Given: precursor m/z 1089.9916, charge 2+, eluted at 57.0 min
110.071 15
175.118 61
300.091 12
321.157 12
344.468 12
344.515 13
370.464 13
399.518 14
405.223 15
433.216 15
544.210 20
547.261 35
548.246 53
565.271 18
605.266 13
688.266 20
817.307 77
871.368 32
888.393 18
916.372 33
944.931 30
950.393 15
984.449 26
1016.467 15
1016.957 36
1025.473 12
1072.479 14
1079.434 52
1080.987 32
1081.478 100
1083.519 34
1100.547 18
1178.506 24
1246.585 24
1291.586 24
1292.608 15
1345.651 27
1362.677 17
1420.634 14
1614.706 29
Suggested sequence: QLAHDGHELVYVPC[Glutathione]HR 85%
Modified residues: glutathionylation on C14
Molecular formula: C92H139N29O29S2
Calculated monoisotopic mass: 2177.9735 Da
Precursor mass error: -2.2 ppm
Matched intensity: 78%
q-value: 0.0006
Residues the ladder does not order: Q1-D5, G6-H7, P13-H15
Marked peaks:
110.071: imm(H)
175.118: y1
433.216: b4-17
547.261: b5-18
548.246: b5-17
565.271: b5
605.266: b6-17
817.307: y4
871.368: b8-17
888.393: b8
916.372: y5
984.449: b9-17
1016.957: y15-18^2
1079.434: y6
1080.987: prec-18^2
1081.478: prec-17^2
1083.519: b10-17
1100.547: b10
1178.506: y7
1246.585: b11-17
1291.586: y8
1345.651: b12-17
1362.677: b12
1420.634: y9
1614.706: y11

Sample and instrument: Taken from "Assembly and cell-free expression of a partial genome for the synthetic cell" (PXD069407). Conditions of this sample: material: cell-free expression reaction (PURE system); time: 16 h at 37 °C; extract: tryptic digest. Proteins were digested with trypsin. MS used: Q Exactive.